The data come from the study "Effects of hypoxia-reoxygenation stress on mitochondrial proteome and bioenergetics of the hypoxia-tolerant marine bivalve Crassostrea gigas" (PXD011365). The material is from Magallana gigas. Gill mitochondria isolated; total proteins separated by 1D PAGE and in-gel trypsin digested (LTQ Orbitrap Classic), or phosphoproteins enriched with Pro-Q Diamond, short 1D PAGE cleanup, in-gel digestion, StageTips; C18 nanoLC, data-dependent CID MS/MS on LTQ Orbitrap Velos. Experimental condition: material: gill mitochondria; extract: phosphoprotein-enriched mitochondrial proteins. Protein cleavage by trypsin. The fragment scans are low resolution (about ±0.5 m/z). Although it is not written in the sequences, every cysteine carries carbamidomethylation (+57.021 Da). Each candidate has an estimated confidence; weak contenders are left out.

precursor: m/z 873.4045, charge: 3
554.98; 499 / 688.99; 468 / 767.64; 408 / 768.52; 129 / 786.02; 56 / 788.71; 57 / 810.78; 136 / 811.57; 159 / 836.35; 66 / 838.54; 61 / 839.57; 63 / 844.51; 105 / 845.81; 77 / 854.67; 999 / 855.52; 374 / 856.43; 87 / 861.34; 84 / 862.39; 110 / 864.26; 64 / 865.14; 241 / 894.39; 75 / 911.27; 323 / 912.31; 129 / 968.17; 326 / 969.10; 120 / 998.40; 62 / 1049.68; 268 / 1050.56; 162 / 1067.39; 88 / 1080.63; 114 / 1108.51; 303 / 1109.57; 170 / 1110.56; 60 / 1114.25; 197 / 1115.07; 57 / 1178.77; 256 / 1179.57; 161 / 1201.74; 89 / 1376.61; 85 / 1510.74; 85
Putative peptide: MMEEYNISSPQTVPATGPHGMVNK
ID confidence: 0.90
Alternatives: none close
Elemental formula: C111H176N30O37S3; Explained intensity: 58%; Observed mass: 2617.192 Da
Labelled peaks: 839.57 = y8, 1108.51 = y11, 554.98 = y11 2+, 767.64 = y15 2+, 810.78 = y16 2+, 854.67 = y17 2+, 968.17 = y19 2+, 1049.68 = y20 2+, 1114.25 = y21 2+, 1178.77 = y22 2+, 786.02 = y22 3+, 998.40 = b8, 1510.74 = b13, 894.39 = b7-NH3, 1067.39 = b9-H2O, 911.27 = b7 or y18 2+, 1109.57 = y11 13C